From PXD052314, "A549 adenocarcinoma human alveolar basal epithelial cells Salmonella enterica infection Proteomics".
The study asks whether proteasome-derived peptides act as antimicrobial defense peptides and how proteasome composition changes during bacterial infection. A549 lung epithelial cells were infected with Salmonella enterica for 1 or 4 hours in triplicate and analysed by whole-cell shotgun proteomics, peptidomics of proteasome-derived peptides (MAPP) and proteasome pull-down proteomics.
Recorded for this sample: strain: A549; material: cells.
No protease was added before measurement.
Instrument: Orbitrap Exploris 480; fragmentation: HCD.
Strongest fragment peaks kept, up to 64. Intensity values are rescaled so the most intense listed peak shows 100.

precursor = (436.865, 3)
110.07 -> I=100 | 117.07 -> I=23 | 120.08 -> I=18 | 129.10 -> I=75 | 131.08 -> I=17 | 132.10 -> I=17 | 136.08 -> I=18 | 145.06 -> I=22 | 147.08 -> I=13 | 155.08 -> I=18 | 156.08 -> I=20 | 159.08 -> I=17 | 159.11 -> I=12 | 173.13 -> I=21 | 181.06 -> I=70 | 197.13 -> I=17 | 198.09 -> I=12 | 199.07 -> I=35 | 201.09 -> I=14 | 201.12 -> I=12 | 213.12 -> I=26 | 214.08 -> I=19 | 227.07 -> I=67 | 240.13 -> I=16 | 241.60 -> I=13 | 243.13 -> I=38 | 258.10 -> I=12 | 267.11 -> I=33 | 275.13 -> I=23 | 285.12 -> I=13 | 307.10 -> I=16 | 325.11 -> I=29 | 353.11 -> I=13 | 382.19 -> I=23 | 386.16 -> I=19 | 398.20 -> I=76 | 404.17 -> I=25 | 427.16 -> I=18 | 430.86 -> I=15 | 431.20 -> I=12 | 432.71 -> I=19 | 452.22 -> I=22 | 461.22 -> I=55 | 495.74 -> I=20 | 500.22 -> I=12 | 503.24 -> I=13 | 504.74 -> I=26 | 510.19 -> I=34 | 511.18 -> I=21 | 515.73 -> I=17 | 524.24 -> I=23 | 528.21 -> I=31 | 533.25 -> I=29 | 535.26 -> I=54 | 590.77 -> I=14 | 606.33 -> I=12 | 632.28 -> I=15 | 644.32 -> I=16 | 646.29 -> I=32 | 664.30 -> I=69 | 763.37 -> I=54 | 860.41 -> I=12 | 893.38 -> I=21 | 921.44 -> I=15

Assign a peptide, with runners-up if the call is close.
1. QDGSGTVEHHEL (99%)

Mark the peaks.
Imm-H = 110.07, int. GS-CO = 117.07, int. GT-CO = 131.08, y1 = 132.10, int. GS = 145.06, int. GT = 159.08, int. TV-CO = 173.13, int. TV = 201.12, b2-NH3 = 227.07, y2-H2O = 243.13, int. EH = 267.11, int. HH = 275.13, y6²⁺ = 382.19, int. EHH-H2O = 386.16, y3 = 398.20, int. EHH = 404.17, b5-H2O = 427.16, precursor-H2O³⁺ = 430.86, y7²⁺ = 432.71, y8-H2O²⁺ = 452.22, y8²⁺ = 461.22, y9-H2O²⁺ = 495.74, int. VEHH = 503.24, y9²⁺ = 504.74, y10-H2O²⁺ = 524.24, b6-H2O = 528.21, y10²⁺ = 533.25, y4 = 535.26, y11²⁺ = 590.77, y5-H2O = 646.29, y5 = 664.30, y6 = 763.37, b9-H2O = 893.38, y8 = 921.44

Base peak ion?
m/z 110.07, ion Imm-H, the immonium ion of histidine.

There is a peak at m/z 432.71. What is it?
The peak at m/z 432.71 is the ion y7²⁺, which here means the last 7 residues (TVEHHEL), charge 2+.

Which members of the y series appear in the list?
y1, y3, y4, y5, y6, y7, y8, y9, y10 and y11.